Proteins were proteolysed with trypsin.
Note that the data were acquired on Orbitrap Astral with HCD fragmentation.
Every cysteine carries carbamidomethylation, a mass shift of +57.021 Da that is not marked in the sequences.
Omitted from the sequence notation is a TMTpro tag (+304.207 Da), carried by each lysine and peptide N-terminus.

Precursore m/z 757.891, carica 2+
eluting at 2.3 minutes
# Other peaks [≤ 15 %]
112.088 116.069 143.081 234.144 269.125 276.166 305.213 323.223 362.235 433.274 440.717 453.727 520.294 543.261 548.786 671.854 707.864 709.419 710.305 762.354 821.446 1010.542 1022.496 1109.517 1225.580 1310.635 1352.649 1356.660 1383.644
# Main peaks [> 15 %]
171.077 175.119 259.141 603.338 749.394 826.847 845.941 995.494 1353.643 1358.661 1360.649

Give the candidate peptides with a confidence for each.
TSTGDGTAMITR
Est. probability: 0.99
Next best: none

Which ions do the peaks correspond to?
175.119 is y1, 276.166 is y2, 520.294 is y4, 749.394 is y7, 1022.496 is y10, 1109.517 is y11, 995.494 is b8, 259.141 is y2-NH3, 112.088 is R-NH3 immonium, 305.213 is intact tag

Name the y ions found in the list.
y1, y2, y4, y7, y10 and y11.

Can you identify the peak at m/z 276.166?
The peak at m/z 276.166 is y2: the last 2 residues (TR), charge 1+.